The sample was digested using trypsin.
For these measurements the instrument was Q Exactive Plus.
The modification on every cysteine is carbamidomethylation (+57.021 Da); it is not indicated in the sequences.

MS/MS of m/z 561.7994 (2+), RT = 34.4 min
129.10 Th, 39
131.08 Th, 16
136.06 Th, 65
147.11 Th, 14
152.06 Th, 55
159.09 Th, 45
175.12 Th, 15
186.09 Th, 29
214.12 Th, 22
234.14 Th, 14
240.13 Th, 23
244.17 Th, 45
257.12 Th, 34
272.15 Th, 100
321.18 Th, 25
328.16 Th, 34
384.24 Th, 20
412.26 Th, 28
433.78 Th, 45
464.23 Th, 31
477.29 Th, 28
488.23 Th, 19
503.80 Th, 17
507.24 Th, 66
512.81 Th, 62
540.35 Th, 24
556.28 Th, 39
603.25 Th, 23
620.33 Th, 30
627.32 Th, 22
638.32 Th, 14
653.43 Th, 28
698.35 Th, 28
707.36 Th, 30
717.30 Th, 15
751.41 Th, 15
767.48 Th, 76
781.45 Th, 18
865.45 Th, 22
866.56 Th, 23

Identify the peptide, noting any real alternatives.
1. KENKIVPS(+79.97)K (confidence 95%)

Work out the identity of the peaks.
y1 147.11, y6 751.41, y7 865.45, y1-H2O 129.10, y4-H3PO4 412.26, y6-H3PO4 653.43, y7-H3PO4 767.48, y7-H3PO4++ 384.24, b2-H2O 240.13, p-H3PO4++ 512.81

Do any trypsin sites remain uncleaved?
Yes, 2: after K1 and K4.

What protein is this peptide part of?
Leptin receptor (LEPR, P48357), residues 356 to 364.